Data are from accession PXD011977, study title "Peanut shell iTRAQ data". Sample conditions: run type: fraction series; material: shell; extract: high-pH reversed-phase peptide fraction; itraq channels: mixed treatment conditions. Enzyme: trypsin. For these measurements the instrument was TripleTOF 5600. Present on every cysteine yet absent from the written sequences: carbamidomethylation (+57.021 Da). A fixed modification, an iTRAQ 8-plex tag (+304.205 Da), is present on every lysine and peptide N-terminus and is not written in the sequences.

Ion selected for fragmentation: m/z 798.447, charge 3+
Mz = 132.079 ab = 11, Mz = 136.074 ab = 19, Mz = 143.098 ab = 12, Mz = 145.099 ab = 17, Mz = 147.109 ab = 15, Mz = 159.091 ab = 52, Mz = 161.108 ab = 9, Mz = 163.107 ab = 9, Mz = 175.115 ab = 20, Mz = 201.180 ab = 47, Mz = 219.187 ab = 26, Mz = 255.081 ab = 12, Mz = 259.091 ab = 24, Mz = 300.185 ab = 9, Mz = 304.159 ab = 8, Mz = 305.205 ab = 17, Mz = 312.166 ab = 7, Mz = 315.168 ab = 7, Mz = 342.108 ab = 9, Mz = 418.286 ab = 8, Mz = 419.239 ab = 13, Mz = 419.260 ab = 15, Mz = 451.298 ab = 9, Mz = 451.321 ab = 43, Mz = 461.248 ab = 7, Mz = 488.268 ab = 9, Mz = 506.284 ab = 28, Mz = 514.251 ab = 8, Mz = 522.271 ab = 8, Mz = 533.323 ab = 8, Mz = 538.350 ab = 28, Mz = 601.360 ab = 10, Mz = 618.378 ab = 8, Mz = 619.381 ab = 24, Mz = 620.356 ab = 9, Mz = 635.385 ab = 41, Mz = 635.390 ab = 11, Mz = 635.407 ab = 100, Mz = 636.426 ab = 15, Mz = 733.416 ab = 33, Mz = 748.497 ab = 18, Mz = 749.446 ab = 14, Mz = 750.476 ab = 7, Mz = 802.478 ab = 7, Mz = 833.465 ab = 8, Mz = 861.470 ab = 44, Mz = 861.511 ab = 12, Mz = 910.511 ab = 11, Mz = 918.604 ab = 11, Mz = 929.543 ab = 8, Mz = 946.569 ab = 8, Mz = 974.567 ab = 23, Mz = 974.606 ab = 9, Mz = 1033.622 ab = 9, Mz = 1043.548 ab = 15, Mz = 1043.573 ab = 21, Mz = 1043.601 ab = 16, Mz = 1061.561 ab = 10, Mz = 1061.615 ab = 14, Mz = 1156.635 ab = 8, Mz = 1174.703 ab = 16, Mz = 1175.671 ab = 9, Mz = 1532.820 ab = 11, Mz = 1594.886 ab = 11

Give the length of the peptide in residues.
16 amino acid residues.

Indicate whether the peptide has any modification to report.
Modifications to report: none.

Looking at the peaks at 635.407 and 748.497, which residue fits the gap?
That is a gap of 113.090, so it matches leucine or isoleucine (L/I) (residue mass 113.084).

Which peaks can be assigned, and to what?
451.321: y_1 | 538.350: y_2 | 635.407: y_3 | 748.497: y_4 | 918.604: y_6 | 1033.622: y_7 | 419.260: b_1 | 506.284: b_2 | 619.381: b_3 | 733.416: b_4 | 861.470: b_5 | 974.567: b_6 | 1061.615: b_7 | 1174.703: b_8 | 1532.820: b_11 | 618.378: y_3-NH3 | 451.298: y_6-NH3++ | 488.268: b_2-H2O | 601.360: b_3-H2O | 1043.573: b_7-H2O | 946.569: a_6 | 315.168: int SLN | 159.091: imm W

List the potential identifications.
NSLNQISLWDGIIPSK (prob. 0.99)

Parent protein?
Signal peptidase complex subunit 3 (Ahy_A06g027416, A0A445CNK8), residues 72 to 87.

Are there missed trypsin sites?
Zero missed sites.